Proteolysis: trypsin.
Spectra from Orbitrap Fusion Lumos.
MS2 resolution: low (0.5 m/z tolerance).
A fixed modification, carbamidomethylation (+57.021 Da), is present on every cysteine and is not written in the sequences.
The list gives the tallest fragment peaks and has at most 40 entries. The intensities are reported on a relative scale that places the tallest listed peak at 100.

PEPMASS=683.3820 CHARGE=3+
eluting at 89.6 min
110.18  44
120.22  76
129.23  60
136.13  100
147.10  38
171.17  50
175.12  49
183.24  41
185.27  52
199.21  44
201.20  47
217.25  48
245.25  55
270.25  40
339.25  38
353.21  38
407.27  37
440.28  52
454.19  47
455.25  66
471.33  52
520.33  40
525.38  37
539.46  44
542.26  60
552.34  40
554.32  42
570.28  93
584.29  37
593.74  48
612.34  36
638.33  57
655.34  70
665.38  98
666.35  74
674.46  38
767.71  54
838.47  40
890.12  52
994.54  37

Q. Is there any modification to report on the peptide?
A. Yes. Modification entry: formylation on K12.

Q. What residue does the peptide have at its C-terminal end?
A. Arginine [R].

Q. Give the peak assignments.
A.
mz,ion
175.12,y1
440.28,y4
539.46,y5
638.33,y6
838.47,y8
994.54,y9
554.32,y10++
890.12,y17++
171.17,b2
270.25,b3
471.33,b10++
110.18,H immonium
120.22,F immonium

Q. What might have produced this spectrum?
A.
1. IGVPFVDGGVIK(+27.99)AEVVAHGR (prob. 0.90)

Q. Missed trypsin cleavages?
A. No missed cleavages.

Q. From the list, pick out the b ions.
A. b2, b3 and b10.

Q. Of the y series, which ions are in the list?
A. y1, y4, y5, y6, y8, y9, y10 and y17.